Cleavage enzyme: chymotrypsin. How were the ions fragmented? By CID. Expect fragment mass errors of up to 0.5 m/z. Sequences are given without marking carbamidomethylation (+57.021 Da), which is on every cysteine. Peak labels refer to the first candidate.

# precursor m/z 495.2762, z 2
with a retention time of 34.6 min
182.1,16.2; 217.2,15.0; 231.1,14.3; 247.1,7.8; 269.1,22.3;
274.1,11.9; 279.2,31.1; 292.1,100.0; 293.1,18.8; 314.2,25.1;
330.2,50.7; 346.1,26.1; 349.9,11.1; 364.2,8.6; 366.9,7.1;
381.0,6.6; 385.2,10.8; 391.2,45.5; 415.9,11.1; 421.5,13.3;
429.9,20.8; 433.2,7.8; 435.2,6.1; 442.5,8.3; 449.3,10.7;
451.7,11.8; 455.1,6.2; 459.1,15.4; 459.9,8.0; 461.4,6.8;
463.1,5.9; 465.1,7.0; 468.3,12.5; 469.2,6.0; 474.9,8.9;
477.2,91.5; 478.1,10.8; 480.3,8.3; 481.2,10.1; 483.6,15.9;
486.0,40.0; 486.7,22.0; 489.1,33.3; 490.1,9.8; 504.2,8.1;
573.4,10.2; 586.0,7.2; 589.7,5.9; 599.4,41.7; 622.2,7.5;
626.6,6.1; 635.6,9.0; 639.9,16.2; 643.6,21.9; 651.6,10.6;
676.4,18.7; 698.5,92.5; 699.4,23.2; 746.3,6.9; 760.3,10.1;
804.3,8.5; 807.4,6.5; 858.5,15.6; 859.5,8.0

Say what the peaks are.
ion	m/z
y2	292.1
y3	391.2
y4	504.2
y6	676.4
b3	314.2
b4	385.2
b6	599.4
b7	698.5
b8	858.5
y2-18	274.1
b5-18	468.3
prec-18(2+)	486.0
b7 M+1	699.4
b8 M+1	859.5

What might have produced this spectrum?
ANKATLVCL
Certainty: confident